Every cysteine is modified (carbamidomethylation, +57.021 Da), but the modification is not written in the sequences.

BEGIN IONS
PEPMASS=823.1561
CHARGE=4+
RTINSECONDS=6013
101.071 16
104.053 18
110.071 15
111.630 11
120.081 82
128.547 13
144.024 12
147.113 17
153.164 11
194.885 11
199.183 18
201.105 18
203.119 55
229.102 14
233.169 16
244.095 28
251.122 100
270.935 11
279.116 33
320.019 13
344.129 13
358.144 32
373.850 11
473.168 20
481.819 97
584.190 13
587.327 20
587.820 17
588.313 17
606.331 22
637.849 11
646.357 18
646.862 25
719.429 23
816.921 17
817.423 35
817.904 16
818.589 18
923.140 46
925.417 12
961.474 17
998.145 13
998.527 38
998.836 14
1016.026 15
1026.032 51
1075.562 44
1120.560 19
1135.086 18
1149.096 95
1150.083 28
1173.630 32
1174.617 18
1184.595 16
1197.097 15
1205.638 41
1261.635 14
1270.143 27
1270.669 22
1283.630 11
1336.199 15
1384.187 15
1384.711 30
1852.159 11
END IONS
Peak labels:
* 147.113 = y1 +K
* 998.527 = y8
* 1026.032 = y17(2+)
* 1075.562 = y18(2+) +V
* 1149.096 = y19(2+) +F
* 1205.638 = y20(2+) +I
* 1270.143 = y21(2+) +E
* 923.140 = y23(3+) +PM
* 961.474 = y24(3+) +D
* 279.116 = b2 +FM
* 1261.635 = y21-NH3(2+)
* 251.122 = a2
* 201.105 = internal PM-CO
* 229.102 = internal PM
* 244.095 = internal QD
* 344.129 = internal DPM
* 358.144 = internal PME
* 473.168 = internal DPME
* 101.071 = immonium Q
* 104.053 = immonium M
* 110.071 = immonium H
* 120.081 = immonium F
Peptide call: FMQDPMEIFVDDETKLTLHGLQQYYVK via the M+1 peak
P(correct): 0.90
Modified residues: none | Elemental formula: C150H226N34O45S2 | Theoretical neutral mass: 3287.5883 Da | Cleavages seen: 10 of 26 | From protein: Spliceosome RNA helicase DDX39B (DDX39B, Q13838) | Measured neutral mass: 3288.595 Da (M+1 peak) | Order not fixed by the main ion series: F1-M2, P5-M6, D11-H19, G20-V26

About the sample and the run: Sampled organism(s): Homo sapiens. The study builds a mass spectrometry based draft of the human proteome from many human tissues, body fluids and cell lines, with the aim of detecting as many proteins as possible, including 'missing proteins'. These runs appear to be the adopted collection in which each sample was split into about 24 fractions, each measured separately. Proteins were subjected to digestion with trypsin. Peptide fragmentation: HCD.